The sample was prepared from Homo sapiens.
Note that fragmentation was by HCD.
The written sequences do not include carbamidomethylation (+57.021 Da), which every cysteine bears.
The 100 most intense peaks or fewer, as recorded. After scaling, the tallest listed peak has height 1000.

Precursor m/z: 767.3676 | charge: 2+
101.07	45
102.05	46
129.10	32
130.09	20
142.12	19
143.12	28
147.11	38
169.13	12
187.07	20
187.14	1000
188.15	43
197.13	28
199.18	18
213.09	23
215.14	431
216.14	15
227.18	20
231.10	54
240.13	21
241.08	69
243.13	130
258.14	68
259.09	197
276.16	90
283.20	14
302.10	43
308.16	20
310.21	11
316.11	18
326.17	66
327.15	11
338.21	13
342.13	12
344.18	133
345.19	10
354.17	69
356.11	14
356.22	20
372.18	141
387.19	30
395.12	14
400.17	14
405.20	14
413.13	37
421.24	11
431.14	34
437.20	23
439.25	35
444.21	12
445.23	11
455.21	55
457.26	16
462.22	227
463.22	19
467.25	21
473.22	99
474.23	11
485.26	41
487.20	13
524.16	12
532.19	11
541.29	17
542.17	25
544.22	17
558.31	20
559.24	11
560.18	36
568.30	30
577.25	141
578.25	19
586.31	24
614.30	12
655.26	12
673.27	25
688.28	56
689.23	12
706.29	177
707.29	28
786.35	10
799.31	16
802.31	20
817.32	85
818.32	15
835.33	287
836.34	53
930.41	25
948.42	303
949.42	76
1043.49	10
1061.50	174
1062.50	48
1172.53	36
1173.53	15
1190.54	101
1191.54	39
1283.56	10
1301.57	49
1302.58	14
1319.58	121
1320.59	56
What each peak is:
147.11 → y1
276.16 → y2
405.20 → y3
462.22 → y4
577.25 → y5
706.29 → y6
835.33 → y7
948.42 → y8
1061.50 → y9
1190.54 → y10
1319.58 → y11
215.14 → b2
344.18 → b3
473.22 → b4
586.31 → b5
129.10 → y1-H2O
130.09 → y1-NH3
258.14 → y2-H2O
387.19 → y3-H2O
444.21 → y4-H2O
559.24 → y5-H2O
688.28 → y6-H2O
817.32 → y7-H2O
930.41 → y8-H2O
1043.49 → y9-H2O
1172.53 → y10-H2O
1301.57 → y11-H2O
197.13 → b2-H2O
326.17 → b3-H2O
455.21 → b4-H2O
568.30 → b5-H2O
187.14 → a2
445.23 → a4
558.31 → a5
187.07 → int. GE
199.18 → int. LL-CO
227.18 → int. LL
231.10 → int. EE-CO
241.08 → int. EE-H2O
243.13 → int. LE
259.09 → int. EE
302.10 → int. EDG
316.11 → int. GEE
338.21 → int. ELL-H2O
354.17 → int. LEE-H2O
356.22 → int. ELL
372.18 → int. LEE
431.14 → int. EEDG
485.26 → int. LEEL
487.20 → int. LEED
102.05 → Imm-E
188.15 → a2 13C
216.14 → b2 13C
345.19 → b3 13C
463.22 → y4 13C
474.23 → b4 13C
578.25 → y5 13C
707.29 → y6 13C
818.32 → y7-H2O 13C
836.34 → y7 13C
949.42 → y8 13C
1062.50 → y9 13C
1173.53 → y10-H2O 13C
1191.54 → y10 13C
1302.58 → y11-H2O 13C
1320.59 → y11 13C
Best candidate: TLEELLEEDGEEK, 99%
Modified residues: none; Chemical formula: C64H104N14O29; Calculated mass: 1532.7094 Da; Neutral mass: 1532.721 Da; Order not fixed by the main ion series: T1-L2